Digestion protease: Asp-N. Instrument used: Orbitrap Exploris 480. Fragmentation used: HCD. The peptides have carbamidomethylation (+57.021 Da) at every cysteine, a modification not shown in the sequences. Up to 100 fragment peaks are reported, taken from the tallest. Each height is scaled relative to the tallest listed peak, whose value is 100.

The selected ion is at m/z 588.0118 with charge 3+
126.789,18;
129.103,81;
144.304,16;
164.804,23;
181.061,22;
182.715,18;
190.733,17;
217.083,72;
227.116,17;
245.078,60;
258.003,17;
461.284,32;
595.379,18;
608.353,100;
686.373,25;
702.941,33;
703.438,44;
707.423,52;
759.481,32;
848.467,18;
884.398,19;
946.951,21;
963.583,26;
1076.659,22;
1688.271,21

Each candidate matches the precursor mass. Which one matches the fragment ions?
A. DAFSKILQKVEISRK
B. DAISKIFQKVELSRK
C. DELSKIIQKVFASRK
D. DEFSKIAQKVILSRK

Option: C; peptide: DELSKIIQKVFASRK. b and y ion matches: 0 for A, 0 for B, 10 for C and 2 for D.

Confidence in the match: 0.99
Fragment annotation: 129.103 [y(1)-H2O]; 217.083 [a(2)]; 245.078 [b(2)]; 461.284 [y(4)]; 595.379 [y(10)++]; 608.353 [y(5)]; 686.373 [b(6)]; 702.941 [y(12)++]; 703.438 [y(12)++ 13C]; 707.423 [y(6)]; 759.481 [y(13)++]; 963.583 [y(8)]; 1076.659 [y(9)]